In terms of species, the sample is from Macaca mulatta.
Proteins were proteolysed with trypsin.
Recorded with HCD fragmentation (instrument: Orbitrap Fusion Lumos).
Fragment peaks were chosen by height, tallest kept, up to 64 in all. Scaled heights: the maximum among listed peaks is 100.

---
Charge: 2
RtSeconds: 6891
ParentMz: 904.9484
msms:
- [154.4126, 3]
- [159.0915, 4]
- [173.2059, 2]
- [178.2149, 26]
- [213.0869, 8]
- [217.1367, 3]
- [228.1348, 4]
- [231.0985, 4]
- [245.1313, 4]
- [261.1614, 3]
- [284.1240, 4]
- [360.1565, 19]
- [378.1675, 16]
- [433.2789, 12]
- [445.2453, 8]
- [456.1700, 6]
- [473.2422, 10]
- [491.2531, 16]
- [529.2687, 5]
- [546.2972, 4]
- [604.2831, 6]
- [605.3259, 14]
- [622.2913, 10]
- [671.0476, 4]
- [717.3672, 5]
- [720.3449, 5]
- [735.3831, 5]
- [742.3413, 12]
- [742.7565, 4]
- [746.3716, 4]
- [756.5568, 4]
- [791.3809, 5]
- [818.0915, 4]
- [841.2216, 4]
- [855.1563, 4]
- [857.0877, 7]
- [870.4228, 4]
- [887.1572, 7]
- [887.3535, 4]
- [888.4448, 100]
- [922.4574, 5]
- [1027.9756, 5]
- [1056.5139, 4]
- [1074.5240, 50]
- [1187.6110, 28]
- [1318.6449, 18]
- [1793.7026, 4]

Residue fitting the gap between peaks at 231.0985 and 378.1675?
The distance between the peaks is 147.0690, which fits the residue mass of phenylalanine (F), 147.0684.

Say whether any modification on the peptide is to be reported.
None.

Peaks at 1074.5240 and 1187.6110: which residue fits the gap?
The difference is 113.0870, which corresponds to leucine or isoleucine (L/I), residue mass 113.0841.

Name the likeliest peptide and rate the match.
  ETFLMLWPADGDASKK	99%

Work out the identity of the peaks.
y9 888.4448; y10 1074.5240; y11 1187.6110; b3-H2O 360.1565; y12 1318.6449; b4 491.2531; b3 378.1675; y6 605.3259; y4 433.2789; b4-H2O 473.2422; b5 622.2913; b2-H2O 213.0869; b5-H2O 604.2831; b6-H2O 717.3672; b6 735.3831; imm. W 159.0915; y10-H2O 1056.5139; LM internal 245.1313; b2 231.0985; PAD internal 284.1240; LM-CO internal 217.1367; FL internal 261.1614

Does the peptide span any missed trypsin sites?
The peptide has 1, after K15.

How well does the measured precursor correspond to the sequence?
The deviation from the calculated m/z of 904.9480 is +0.4 ppm.

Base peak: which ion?
m/z 888.4448 is assigned as y9, that is, the last 9 residues (PADGDASKK), charge 1+.

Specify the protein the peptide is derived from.
NTR domain-containing protein (EGK_10081, F7GQP7), residues 110 to 125; the same sequence is also encoded elsewhere (other genes: 1).